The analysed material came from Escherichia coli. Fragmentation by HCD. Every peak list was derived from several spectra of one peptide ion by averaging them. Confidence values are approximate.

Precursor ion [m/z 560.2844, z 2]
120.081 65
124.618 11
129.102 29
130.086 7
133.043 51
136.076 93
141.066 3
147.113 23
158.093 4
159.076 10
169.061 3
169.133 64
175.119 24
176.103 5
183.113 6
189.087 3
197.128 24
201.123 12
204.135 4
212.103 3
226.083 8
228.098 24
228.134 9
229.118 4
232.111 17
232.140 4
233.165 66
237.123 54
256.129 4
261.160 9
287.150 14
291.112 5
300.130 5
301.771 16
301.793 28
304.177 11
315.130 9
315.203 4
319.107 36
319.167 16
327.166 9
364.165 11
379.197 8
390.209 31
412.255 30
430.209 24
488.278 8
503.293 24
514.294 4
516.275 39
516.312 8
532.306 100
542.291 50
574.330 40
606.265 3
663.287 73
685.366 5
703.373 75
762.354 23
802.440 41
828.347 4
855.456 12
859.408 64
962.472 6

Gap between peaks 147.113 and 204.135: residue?
The interval measures 57.022 and matches glycine (G), residue mass 57.021.

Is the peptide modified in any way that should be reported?
The answer is yes: carbamidomethylation on C8.

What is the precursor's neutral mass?
1118.554 Da, obtained as 2 × (m/z − 1.00728).

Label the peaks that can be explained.
120.081 = immonium F, 129.102 = y1-H2O, 130.086 = y1-NH3, 133.043 = immonium C(cam), 147.113 = y1, 204.135 = y2, 233.165 = a2, 261.160 = b2, 300.130 = internal GNQ, 364.165 = y3, 430.209 = y8 2+, 606.265 = y5, 663.287 = y6, 762.354 = y7, 859.408 = y8

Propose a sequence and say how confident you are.
FIPVGNQC(+57.02)GK
Match probability: 0.99

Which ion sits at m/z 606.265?
m/z 606.265: y5, the last 5 residues (NQCGK), charge 1+.